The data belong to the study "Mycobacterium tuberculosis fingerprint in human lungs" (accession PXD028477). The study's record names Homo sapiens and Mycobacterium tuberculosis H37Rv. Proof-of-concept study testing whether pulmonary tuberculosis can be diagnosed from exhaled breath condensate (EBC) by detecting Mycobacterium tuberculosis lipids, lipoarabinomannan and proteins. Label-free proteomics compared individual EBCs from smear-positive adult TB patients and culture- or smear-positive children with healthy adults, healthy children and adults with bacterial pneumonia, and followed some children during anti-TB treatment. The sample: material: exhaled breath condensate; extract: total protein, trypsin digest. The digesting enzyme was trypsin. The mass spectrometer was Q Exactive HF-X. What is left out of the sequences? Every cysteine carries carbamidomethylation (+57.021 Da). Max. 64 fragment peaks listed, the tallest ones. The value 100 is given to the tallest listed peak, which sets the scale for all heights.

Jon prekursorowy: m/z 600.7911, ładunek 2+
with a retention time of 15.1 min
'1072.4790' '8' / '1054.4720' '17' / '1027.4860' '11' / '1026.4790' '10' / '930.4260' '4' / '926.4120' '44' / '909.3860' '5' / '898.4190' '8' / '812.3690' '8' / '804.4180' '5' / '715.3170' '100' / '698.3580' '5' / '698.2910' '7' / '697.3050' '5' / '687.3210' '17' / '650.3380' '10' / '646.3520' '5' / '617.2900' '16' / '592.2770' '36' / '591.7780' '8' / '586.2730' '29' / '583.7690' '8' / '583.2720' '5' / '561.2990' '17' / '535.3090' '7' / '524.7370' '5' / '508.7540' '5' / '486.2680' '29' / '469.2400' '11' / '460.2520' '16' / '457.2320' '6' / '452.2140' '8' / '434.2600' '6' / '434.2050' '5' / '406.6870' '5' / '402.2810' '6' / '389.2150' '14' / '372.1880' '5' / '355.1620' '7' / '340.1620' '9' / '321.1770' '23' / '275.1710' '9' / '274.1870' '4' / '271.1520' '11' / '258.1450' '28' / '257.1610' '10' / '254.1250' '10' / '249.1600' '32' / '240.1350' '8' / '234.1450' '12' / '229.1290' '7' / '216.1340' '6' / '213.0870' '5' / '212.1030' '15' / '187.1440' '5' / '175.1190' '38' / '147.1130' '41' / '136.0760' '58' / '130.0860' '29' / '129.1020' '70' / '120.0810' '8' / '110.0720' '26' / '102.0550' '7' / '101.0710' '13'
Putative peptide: NRWEEPNQK
Match confidence: 99%
Mods: none
Calculated monoisotopic mass: 1199.5683 Da
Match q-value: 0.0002
From protein: Complement C3 (C3, Q2UVX4)
Residues: 1217-1225
Order taken from the database: N1-R2
Fragment matches:
'1072.4790' '8' <none> / '1054.4720' '17' <b_8> / '1027.4860' '11' <a_8 isotope> / '1026.4790' '10' <a_8> / '930.4260' '4' <y_7> / '926.4120' '44' <b_7> / '909.3860' '5' <b_7-NH3> / '898.4190' '8' <a_7> / '812.3690' '8' <b_6> / '804.4180' '5' <none> / '715.3170' '100' <b_5> / '698.3580' '5' <none> / '698.2910' '7' <b_5-NH3> / '697.3050' '5' <b_5-H2O> / '687.3210' '17' <a_5> / '650.3380' '10' <none> / '646.3520' '5' <none> / '617.2900' '16' <none> / '592.2770' '36' <precursor-NH3²⁺> / '591.7780' '8' <none> / '586.2730' '29' <b_4> / '583.7690' '8' <none> / '583.2720' '5' <none> / '561.2990' '17' <none> / '535.3090' '7' <none> / '524.7370' '5' <none> / '508.7540' '5' <none> / '486.2680' '29' <y_4> / '469.2400' '11' <y_4-NH3> / '460.2520' '16' <none> / '457.2320' '6' <b_3> / '452.2140' '8' <none> / '434.2600' '6' <none> / '434.2050' '5' <none> / '406.6870' '5' <b_6²⁺> / '402.2810' '6' <none> / '389.2150' '14' <y_3> / '372.1880' '5' <y_3-NH3> / '355.1620' '7' <none> / '340.1620' '9' <PNQ internal> / '321.1770' '23' <none> / '275.1710' '9' <y_2> / '274.1870' '4' <none> / '271.1520' '11' <b_2> / '258.1450' '28' <y_2-NH3> / '257.1610' '10' <y_2-H2O> / '254.1250' '10' <b_2-NH3> / '249.1600' '32' <none> / '240.1350' '8' <none> / '234.1450' '12' <none> / '229.1290' '7' <none> / '216.1340' '6' <none> / '213.0870' '5' <none> / '212.1030' '15' <PN internal> / '187.1440' '5' <none> / '175.1190' '38' <none> / '147.1130' '41' <y_1> / '136.0760' '58' <none> / '130.0860' '29' <y_1-NH3> / '129.1020' '70' <y_1-H2O> / '120.0810' '8' <none> / '110.0720' '26' <none> / '102.0550' '7' <Imm-E> / '101.0710' '13' <Imm-Q>